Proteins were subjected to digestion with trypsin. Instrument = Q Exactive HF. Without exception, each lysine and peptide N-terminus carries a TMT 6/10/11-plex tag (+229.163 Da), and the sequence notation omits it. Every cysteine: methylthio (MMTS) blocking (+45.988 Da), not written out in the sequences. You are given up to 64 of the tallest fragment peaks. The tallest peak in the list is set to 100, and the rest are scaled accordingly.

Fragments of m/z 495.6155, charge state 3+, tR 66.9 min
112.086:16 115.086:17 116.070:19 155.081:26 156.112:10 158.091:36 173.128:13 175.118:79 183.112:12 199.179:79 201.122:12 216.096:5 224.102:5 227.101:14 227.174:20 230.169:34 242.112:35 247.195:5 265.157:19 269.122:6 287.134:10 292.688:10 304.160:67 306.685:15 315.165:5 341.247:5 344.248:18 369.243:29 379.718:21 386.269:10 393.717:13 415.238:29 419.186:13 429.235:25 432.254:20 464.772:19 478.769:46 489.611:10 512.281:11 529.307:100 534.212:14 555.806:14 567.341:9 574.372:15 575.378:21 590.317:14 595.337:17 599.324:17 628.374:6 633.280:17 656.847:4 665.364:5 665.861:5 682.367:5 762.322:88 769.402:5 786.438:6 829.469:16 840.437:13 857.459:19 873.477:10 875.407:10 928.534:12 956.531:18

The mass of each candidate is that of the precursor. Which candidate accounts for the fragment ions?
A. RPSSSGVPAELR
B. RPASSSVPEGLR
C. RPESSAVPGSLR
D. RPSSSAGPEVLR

Choose C, RPESSAVPGSLR. Ion types: b and y; matched: 3 for A, 3 for B, 15 for C and 3 for D.

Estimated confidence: 0.99
Fragment ions: 112.086 [imm R-17] | 155.081 [int. PG] | 158.091 [y1-17] | 173.128 [int. SL-28] | 175.118 [y1] | 183.112 [int. SL-18] | 201.122 [int. SL] | 224.102 [int. PGS-18] | 227.101 [int. PE] | 230.169 [whole tag] | 242.112 [int. PGS] | 265.157 [y5^2] | 306.685 [b3^2] | 386.269 [b1] | 393.717 [b5^2] | 429.235 [b6^2] | 432.254 [y4] | 478.769 [b7^2] | 489.611 [p-18^3] | 512.281 [y5-17] | 529.307 [y5] | 555.806 [b9^2] | 590.317 [b10-18^2] | 595.337 [b3-17] | 599.324 [b10^2] | 628.374 [y6] | 682.367 [b4-17] | 769.402 [b5-17] | 829.469 [a6] | 840.437 [b6-17] | 857.459 [b6] | 873.477 [y9] | 928.534 [a7] | 956.531 [b7]